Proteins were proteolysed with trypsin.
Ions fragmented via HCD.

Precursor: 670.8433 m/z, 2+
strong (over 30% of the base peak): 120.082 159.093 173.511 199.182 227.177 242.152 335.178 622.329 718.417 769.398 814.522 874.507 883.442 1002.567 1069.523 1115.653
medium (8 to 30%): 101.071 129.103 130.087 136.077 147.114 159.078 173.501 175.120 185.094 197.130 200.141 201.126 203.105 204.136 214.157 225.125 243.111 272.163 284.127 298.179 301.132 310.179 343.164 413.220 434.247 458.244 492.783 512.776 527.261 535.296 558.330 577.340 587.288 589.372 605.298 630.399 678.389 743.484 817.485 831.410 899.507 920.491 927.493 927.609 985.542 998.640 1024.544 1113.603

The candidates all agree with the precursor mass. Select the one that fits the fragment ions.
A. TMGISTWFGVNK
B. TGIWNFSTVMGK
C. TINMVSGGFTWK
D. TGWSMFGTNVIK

(B)
Matched b and y fragment ions: 1 for A, 12 for B, 2 for C and 2 for D.

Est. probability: 99%
Peak annotations:
- 120.08: imm. F
- 129.10: y1-H2O
- 130.09: y1-NH3
- 147.11: y1
- 159.08: b2
- 159.09: imm. W
- 204.14: y2
- 272.16: b3
- 335.18: y3
- 434.25: y4
- 458.24: b4
- 535.30: y5
- 605.30: y6-NH3
- 622.33: y6
- 769.40: y7
- 883.44: y8
- 1069.52: y9